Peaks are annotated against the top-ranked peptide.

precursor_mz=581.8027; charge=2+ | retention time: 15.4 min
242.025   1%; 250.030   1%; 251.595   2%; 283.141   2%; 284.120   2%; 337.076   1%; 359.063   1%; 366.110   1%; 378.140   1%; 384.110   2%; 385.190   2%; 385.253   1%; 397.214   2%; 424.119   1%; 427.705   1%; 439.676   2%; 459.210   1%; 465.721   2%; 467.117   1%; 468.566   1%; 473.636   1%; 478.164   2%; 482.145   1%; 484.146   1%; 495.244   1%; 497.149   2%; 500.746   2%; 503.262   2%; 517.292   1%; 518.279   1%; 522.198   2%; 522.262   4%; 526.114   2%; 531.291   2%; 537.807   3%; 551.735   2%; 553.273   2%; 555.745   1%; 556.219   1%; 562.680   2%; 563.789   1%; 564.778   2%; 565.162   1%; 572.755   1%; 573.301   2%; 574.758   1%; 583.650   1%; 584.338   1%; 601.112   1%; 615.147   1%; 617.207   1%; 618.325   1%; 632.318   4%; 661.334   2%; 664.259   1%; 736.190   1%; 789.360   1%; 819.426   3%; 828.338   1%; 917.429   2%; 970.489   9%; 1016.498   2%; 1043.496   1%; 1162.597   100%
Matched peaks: 531.29 [y6] | 632.32 [b6] | 917.43 [b10] | 459.21 [b10(2+)] | 1016.50 [b11 +V] | 661.33 [y7-NH3] | 1162.60 [precursor]
Best match: AREGAFGGNGVK [0.90]
Modifications: none; Theoretical neutral mass: 1161.5891 Da; Error: +1.5 ppm; Bonds covered: 3 of 11; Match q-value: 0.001; Species: Caulobacter vibrioides; Residues whose order the peaks leave open: A1-F6, G7-G10

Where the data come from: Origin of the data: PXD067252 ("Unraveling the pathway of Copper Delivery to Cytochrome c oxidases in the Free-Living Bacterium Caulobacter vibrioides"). organism=Caulobacter vibrioides NA1000. Sample conditions: strain: NA1000; material: whole cells. The digest was prepared with trypsin. Mass spectrometer used: timsTOF Pro.